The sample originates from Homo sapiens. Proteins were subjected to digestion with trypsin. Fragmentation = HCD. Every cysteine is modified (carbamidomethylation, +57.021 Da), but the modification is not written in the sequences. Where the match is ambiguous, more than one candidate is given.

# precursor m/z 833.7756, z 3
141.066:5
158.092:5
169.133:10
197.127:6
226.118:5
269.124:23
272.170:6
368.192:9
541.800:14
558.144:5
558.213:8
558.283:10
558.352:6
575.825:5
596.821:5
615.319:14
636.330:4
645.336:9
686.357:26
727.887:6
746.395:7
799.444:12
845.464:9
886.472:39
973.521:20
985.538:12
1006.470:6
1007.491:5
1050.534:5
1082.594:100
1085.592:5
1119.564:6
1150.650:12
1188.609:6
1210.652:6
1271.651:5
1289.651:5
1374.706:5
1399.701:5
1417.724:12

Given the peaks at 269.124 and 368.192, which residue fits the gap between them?
The separation is 99.068, consistent with valine (V) at residue mass 99.068.

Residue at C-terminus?
Arginine (R)

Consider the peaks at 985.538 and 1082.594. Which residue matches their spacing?
The gap equals 97.056 and corresponds to proline (P), which has a residue mass of 97.053.

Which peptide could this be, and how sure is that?
- [Carbamyl]-PQVQLHVQSQTQPVSLANTQPR (99%)

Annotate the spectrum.
272.170 is y2; 615.319 is y5; 686.357 is y6; 799.444 is y7; 886.472 is y8; 985.538 is y9; 1082.594 is y10; 541.800 is y10++; 1210.652 is y11; 141.066 is b1; 269.124 is b2; 368.192 is b3; 746.395 is b6; 845.464 is b7; 973.521 is b8; 1188.609 is b10; 1289.651 is b11; 645.336 is b11++; 1417.724 is b12; 1050.534 is b19++; 158.092 is y1-NH3; 596.821 is y11-H2O++; 1271.651 is b11-H2O; 636.330 is b11-H2O++; 1399.701 is b12-H2O; 169.133 is int. PV-CO; 197.127 is int. PV; 226.118 is int. QP

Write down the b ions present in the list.
b1, b2, b3, b6, b7, b8, b10, b11, b12 and b19.